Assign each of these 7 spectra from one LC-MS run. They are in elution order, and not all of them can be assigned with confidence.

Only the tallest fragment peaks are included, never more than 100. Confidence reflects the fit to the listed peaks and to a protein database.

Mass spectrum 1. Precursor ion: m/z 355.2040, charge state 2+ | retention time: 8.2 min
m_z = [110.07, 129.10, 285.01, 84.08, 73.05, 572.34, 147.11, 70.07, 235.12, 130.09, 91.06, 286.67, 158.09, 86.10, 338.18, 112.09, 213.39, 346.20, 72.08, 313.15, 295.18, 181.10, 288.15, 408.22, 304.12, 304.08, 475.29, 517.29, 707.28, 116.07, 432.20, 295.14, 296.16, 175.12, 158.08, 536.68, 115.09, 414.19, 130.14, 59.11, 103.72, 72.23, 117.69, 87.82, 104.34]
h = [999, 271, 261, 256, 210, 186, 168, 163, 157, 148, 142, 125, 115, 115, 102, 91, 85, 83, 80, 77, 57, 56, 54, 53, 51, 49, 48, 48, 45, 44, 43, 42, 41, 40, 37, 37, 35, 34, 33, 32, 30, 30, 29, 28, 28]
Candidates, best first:
- HPAGSLK (40%)
Ion assignments: 110.07 = immonium H; 129.10 = y1-H2O; 84.08 = immonium K-NH3; 572.34 = y6; 147.11 = y1; 70.07 = immonium P; 235.12 = b2; 130.09 = y1-NH3; 286.67 = y6(2+); 86.10 = immonium L/I; 346.20 = precursor-H2O(2+); 313.15 = internal PAGS; 288.15 = b3-H2O; 475.29 = y5; 432.20 = b5-H2O

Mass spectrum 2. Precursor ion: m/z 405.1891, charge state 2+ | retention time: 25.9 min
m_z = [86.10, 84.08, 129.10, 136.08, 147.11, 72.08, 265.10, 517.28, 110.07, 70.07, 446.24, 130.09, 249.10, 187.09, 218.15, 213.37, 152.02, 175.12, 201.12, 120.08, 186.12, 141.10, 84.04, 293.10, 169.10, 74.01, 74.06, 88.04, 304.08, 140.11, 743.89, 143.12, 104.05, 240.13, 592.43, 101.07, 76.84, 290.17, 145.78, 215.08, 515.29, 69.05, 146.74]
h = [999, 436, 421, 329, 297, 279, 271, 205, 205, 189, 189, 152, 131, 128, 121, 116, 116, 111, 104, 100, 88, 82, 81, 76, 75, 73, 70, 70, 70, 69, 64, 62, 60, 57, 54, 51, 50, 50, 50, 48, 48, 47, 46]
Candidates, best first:
- SLDEM[+15.9949]AK (35%)
Ion assignments: 86.10 = immonium L/I; 84.08 = immonium K-NH3; 129.10 = y1-H2O; 147.11 = y1; 130.09 = y1-NH3; 218.15 = y2; 201.12 = b2; 84.04 = immonium E-H2O; 88.04 = immonium D; 104.05 = immonium M

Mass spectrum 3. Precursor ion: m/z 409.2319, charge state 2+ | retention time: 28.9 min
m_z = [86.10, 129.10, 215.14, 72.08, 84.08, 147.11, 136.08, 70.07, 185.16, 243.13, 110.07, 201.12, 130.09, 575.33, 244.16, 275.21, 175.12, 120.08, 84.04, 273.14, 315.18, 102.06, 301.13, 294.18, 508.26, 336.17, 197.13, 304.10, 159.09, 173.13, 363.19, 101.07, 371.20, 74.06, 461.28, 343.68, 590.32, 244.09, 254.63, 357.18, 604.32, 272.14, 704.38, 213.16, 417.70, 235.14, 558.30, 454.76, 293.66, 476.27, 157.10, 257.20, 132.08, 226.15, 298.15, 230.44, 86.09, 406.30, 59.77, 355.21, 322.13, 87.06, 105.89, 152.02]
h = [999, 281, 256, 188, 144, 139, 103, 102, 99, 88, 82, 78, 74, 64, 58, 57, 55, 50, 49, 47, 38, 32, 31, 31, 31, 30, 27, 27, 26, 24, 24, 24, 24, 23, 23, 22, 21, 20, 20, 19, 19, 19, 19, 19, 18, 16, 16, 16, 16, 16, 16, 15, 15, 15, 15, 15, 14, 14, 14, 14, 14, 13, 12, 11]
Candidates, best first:
- LENSARK (50%)
Ion assignments: 86.10 = immonium L/I; 129.10 = y1-H2O; 215.14 = a2; 84.08 = immonium K-NH3; 147.11 = y1; 243.13 = b2; 130.09 = y1-NH3; 575.33 = y5; 84.04 = immonium E-H2O; 102.06 = immonium E; 461.28 = y4; 343.68 = y6-H2O(2+); 244.09 = internal EN; 357.18 = b3; 558.30 = y5-NH3; 87.06 = immonium N

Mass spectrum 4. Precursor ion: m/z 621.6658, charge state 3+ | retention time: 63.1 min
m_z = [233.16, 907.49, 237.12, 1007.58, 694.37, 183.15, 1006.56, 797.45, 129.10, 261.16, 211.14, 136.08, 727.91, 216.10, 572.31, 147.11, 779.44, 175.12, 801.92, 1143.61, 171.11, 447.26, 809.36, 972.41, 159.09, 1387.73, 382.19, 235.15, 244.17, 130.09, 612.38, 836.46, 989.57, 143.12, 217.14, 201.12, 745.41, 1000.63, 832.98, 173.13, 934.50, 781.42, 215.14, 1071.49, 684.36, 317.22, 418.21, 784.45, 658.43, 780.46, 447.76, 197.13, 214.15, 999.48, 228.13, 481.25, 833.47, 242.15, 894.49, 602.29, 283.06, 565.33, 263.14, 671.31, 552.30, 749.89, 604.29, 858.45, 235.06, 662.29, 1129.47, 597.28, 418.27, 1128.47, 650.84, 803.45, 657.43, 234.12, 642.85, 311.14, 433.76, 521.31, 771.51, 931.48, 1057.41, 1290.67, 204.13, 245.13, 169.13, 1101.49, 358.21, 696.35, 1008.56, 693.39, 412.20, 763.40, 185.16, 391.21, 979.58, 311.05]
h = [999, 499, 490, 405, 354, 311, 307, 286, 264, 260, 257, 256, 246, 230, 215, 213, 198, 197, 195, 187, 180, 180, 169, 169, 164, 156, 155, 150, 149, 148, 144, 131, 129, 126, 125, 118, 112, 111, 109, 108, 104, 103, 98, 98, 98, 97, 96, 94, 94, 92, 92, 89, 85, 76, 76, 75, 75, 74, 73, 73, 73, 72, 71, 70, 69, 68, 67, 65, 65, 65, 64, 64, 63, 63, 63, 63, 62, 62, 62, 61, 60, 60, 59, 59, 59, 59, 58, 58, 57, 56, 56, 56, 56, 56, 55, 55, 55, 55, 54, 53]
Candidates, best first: no confident match

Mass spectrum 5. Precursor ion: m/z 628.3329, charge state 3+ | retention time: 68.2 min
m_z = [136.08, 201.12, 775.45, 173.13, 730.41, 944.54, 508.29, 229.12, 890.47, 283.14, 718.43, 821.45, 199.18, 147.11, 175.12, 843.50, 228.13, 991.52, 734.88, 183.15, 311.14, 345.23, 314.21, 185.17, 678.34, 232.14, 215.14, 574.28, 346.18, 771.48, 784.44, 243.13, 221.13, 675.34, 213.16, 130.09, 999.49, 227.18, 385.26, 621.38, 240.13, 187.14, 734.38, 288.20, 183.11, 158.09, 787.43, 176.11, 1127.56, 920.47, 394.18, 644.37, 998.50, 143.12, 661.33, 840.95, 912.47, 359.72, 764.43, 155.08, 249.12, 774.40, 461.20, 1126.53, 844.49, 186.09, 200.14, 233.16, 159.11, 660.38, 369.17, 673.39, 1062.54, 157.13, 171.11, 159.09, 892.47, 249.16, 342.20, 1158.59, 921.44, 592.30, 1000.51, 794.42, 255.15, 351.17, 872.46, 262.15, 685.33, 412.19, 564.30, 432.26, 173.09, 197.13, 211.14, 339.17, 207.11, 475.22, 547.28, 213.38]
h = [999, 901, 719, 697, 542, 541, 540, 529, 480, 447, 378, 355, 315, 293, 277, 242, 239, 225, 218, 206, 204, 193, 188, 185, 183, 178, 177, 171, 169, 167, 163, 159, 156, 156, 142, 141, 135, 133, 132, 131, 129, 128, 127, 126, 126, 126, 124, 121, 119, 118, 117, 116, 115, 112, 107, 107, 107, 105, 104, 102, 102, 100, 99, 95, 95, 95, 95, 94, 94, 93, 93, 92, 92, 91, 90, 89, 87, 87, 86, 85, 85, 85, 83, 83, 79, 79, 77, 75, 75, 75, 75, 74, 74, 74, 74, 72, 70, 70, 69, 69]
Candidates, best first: no peptide assigned

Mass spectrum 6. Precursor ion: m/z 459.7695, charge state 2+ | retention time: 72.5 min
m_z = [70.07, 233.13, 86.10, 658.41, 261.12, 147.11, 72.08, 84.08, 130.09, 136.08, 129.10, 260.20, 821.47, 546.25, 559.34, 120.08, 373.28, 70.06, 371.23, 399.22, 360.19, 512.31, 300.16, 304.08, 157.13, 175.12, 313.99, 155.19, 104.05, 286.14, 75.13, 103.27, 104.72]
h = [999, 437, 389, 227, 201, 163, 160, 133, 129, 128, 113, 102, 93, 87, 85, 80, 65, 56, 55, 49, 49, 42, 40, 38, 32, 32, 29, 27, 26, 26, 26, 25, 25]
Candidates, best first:
- IDAVM[+15.9949]LLK (80%)
Ion assignments: 86.10 = immonium L/I; 147.11 = y1; 72.08 = immonium V; 84.08 = immonium K-NH3; 130.09 = y1-NH3; 129.10 = y1-H2O; 260.20 = y2; 546.25 = b5; 373.28 = y3; 371.23 = a4; 399.22 = b4; 360.19 = internal VM[+15.9949]L; 300.16 = b3; 104.05 = immonium M; 286.14 = internal DAV

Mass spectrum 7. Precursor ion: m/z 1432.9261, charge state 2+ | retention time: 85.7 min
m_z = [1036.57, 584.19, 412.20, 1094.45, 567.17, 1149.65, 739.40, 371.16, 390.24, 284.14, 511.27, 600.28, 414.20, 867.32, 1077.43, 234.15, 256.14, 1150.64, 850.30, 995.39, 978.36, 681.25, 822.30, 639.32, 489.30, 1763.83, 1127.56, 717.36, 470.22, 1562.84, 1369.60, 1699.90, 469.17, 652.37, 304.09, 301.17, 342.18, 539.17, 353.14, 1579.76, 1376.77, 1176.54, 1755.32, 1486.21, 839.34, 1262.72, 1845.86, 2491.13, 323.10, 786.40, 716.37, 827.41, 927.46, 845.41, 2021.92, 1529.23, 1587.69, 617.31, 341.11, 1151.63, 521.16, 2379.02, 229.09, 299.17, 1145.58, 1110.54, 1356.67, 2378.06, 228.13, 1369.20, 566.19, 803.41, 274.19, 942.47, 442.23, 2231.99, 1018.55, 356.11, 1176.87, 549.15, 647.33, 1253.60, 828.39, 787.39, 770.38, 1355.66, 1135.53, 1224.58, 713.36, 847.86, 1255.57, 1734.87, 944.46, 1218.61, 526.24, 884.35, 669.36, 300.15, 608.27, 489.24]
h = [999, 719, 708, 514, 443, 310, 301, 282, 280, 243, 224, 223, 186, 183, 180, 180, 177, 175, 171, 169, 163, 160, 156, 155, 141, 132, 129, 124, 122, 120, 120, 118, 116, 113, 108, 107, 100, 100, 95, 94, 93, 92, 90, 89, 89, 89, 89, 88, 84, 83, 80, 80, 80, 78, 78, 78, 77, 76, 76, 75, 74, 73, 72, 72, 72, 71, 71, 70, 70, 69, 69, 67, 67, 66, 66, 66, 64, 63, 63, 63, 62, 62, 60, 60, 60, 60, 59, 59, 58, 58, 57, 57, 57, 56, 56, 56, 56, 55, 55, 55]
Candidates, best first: no reliable match

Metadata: The specimen is from Maribacter sp. MAR_2009_72. Sample details: strain: MAR_2009_72 (DSM 29384); material: cells; medium: HaHa_100V with 0.3 g/L casamino acids; treatment: galactose; dose: 2 g/L; time: harvest at OD600 0.25. The peptides come from proteins digested with trypsin. Recorded with HCD fragmentation (instrument: Q Exactive HF).